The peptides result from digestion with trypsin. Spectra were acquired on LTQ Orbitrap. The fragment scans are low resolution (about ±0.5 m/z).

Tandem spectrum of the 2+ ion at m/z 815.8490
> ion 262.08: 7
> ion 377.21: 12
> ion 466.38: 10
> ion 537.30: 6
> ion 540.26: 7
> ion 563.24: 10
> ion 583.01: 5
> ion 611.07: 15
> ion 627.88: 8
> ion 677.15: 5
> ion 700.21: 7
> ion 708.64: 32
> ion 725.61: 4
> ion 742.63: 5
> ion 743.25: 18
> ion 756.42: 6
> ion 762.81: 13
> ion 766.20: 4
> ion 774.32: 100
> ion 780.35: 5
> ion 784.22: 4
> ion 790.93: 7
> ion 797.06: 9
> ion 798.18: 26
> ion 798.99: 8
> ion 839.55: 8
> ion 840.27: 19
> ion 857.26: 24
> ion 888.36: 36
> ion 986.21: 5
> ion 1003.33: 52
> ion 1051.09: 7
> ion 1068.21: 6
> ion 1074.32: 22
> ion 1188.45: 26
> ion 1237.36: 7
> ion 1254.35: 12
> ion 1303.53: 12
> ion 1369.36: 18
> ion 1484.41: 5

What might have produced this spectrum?
VDLDNADNPNWDDK, 99%

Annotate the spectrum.
262.08 y2; 377.21 y3; 540.26 b5-NH3; 563.24 y4; 611.07 b6-NH3; 677.15 y5; 708.64 y12(2+); 743.25 b7; 756.42 y6-H2O; 766.20 y13(2+); 774.32 y6; 840.27 b8-NH3; 857.26 b8; 888.36 y7; 986.21 y8-NH3; 1003.33 y8; 1068.21 b10; 1074.32 y9; 1188.45 y10; 1237.36 b11-NH3; 1254.35 b11; 1303.53 y11; 1369.36 b12; 1484.41 b13

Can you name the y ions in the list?
y2, y3, y4, y5, y6, y7, y8, y9, y10, y11, y12 and y13.

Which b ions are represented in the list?
b7, b8, b10, b11, b12 and b13.